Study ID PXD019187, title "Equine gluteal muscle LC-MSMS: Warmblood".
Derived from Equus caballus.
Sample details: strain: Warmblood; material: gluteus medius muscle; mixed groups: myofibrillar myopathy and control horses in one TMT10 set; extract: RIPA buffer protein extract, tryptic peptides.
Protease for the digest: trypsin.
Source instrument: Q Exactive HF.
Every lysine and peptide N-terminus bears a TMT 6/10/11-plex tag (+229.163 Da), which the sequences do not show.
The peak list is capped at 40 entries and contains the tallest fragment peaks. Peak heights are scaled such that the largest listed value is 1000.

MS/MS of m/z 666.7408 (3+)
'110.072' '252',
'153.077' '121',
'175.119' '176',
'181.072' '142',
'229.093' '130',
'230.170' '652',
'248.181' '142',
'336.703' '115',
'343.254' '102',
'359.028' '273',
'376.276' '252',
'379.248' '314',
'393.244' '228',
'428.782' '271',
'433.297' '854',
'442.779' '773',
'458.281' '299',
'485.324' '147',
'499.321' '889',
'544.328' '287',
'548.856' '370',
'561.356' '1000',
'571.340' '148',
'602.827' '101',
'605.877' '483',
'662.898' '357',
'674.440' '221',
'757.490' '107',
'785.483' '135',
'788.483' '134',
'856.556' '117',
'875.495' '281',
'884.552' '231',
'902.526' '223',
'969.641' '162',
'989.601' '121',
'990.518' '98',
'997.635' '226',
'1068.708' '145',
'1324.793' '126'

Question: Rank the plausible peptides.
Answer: RTGQIVLVNNIQGK
P(correct): 0.99

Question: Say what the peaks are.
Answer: 376.276 = y1, 433.297 = y2, 561.356 = y3, 674.440 = y4, 788.483 = y5, 902.526 = y6, 336.703 = b4(2+), 785.483 = b5, 393.244 = b5(2+), 884.552 = b6, 442.779 = b6(2+), 997.635 = b7, 499.321 = b7(2+), 548.856 = b8(2+), 605.877 = b9(2+), 1324.793 = b10, 662.898 = b10(2+), 544.328 = y3-NH3, 757.490 = a5, 856.556 = a6, 969.641 = a7, 229.093 = int(NN), 230.170 = cleaved tag

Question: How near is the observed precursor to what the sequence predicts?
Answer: With a calculated m/z of 666.7457, the error comes to -7.3 ppm.